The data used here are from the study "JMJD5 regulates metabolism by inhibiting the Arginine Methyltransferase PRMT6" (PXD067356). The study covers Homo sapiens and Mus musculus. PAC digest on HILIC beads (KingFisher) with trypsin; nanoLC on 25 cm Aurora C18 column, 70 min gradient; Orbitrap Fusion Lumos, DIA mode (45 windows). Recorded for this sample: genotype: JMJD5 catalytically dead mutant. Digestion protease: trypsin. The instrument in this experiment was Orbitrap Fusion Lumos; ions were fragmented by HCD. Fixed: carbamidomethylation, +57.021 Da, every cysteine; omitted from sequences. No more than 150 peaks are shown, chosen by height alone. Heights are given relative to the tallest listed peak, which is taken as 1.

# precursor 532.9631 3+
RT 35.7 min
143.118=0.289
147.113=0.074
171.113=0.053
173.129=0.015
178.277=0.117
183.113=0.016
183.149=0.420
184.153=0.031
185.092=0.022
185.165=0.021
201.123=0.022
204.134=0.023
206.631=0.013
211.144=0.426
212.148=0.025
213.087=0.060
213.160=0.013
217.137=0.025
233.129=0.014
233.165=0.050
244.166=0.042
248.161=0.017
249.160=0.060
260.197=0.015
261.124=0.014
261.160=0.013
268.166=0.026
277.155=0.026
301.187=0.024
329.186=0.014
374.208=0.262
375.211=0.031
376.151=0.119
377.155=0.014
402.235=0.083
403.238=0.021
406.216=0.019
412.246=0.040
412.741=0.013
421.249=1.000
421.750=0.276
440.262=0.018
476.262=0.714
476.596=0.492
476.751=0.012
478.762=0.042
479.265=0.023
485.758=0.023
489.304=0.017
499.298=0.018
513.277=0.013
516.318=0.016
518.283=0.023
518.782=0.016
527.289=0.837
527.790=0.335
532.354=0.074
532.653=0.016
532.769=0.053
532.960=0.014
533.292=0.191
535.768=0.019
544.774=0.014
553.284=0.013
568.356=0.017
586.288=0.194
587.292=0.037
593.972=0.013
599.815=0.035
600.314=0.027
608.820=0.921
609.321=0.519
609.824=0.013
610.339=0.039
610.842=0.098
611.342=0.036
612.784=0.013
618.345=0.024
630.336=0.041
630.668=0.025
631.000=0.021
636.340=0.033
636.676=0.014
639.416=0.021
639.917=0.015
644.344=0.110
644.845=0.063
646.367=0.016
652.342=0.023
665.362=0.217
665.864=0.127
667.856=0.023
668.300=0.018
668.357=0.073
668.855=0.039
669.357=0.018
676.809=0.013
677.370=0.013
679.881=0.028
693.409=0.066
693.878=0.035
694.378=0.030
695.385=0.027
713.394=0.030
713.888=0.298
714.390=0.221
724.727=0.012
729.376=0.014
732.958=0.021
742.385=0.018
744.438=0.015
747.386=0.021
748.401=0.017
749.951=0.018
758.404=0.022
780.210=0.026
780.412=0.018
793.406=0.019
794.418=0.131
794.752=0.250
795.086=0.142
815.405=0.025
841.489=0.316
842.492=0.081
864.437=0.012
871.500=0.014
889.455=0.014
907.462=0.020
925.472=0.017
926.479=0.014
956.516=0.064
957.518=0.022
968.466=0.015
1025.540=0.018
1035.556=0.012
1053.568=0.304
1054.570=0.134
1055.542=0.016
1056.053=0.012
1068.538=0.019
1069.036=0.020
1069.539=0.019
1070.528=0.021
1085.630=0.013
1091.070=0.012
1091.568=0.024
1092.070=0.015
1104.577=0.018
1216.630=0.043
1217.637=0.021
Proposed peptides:
- GLPLYPDPSRVPGTK [0.99]
Modified residues: none | Molecular formula: C73H117N19O21 | Monoisotopic mass: 1595.8671 Da | Mass error: +0.2 ppm | Intensity explained: 76% | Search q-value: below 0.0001 | Source protein: Uncharacterized protein FLJ45252 (Q6ZSR9) | Residues: 5-19 | Measured neutral mass: 1595.867 Da | Order taken from the database: G1-L2, S9-V11, P12-G13
Annotated peaks:
- y1 +K, 147.113
- y2 +T, 248.161
- y4 +PG, 402.235
- y7 +SRV, 744.438
- y8 +P, 841.489
- y8(2+), 421.249
- y9 +D, 956.516
- y9(2+), 478.762
- y10 +P, 1053.568
- y10(2+), 527.289
- y11 +Y, 1216.630
- y11(2+), 608.820
- y12(2+) +L, 665.362
- y13(2+) +P, 713.888
- y13(3+), 476.262
- b2 +GL, 171.113
- b3 +P, 268.166
- y8-H2O(2+), 412.246
- y10-H2O, 1035.556
- y10-H2O(2+), 518.283
- y11-H2O(2+), 599.815
- a2, 143.118
- precursor(3+), 532.960
- internal-LP-CO, 183.149
- internal-PS, 185.092
- internal-LP, 211.144
- internal-PD, 213.087
- internal-YP-CO, 233.129
- internal-LY-CO, 249.160
- internal-YP, 261.124
- internal-LY, 277.155
- internal-PLY, 374.208
- internal-YPD, 376.151
- internal-PSRV, 440.262
- internal-PLYPD, 586.288
- internal-PDPSRV, 652.342
- internal-LP-CO 13C, 184.153
- internal-LP 13C, 212.148
- internal-PLY 13C, 375.211
- internal-YPD 13C, 377.155
- y4 13C, 403.238
- y8(2+) 13C, 421.750
- y13(3+) 13C, 476.596
- y9(2+) 13C, 479.265
- y10-H2O(2+) 13C, 518.782
- y10(2+) 13C, 527.790
- internal-PLYPD 13C, 587.292
- y11-H2O(2+) 13C, 600.314
- y11(2+) 13C, 609.321
- y11(2+) 13C2, 609.824
- y12(2+) 13C, 665.864
- y13(2+) 13C, 714.390
- y8 13C, 842.492
- y9 13C, 957.518
- y10 13C, 1054.570
- y11 13C, 1217.637